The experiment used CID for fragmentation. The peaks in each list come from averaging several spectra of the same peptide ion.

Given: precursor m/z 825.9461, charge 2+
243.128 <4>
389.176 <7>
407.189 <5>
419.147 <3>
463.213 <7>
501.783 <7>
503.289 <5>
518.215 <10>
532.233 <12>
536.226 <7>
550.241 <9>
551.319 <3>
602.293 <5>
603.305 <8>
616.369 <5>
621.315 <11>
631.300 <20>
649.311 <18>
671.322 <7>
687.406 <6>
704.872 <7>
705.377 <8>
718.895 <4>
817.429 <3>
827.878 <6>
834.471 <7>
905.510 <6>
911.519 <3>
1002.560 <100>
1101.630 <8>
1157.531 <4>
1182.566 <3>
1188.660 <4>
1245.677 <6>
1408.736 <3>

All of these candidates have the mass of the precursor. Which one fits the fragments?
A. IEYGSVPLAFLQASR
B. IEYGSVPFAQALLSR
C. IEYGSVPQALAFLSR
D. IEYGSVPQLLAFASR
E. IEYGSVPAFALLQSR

IEYGSVPAFALLQSR, labeled E. Matched b and y ions stand at 13 for A, 14 for B, 13 for C, 13 for D and 17 for E.

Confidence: 0.99
Marked peaks: 243.128 = b2; 407.189 = YGSV internal; 463.213 = b4; 501.783 = y9++; 503.289 = y4; 532.233 = b5-H2O; 550.241 = b5; 551.319 = y10++; 616.369 = y5; 621.315 = a6; 631.300 = b6-H2O; 649.311 = b6; 687.406 = y6; 704.872 = y13++; 705.377 = y13++ isotope; 834.471 = y7; 905.510 = y8; 1002.560 = y9; 1101.630 = y10; 1188.660 = y11; 1245.677 = y12; 1408.736 = y13